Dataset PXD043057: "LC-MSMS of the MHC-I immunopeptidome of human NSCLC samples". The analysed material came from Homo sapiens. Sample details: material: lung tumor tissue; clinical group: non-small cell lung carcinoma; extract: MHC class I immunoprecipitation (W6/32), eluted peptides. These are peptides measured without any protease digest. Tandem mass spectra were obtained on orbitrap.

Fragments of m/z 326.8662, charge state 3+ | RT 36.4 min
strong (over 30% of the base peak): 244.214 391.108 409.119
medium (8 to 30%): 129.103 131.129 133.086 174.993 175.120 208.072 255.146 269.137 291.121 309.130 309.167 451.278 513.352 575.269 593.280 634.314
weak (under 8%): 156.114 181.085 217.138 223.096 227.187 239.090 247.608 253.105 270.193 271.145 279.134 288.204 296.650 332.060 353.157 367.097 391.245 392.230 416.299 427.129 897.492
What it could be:
  HTNIPKLR, probability 90%
Modified residues: none | Precursor mass error: -0.3 ppm | Bonds covered: 5 of 7 | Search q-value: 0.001 | From protein: Dipeptidase 1 (DPEP1, P16444) | Measured neutral mass: 977.577 Da | Order not shown by the fragments: H1-N3
Ions assigned: 175.120 y1 | 288.204 y2 | 416.299 y3 | 513.352 y4 | 353.157 b3 | 270.193 y2-18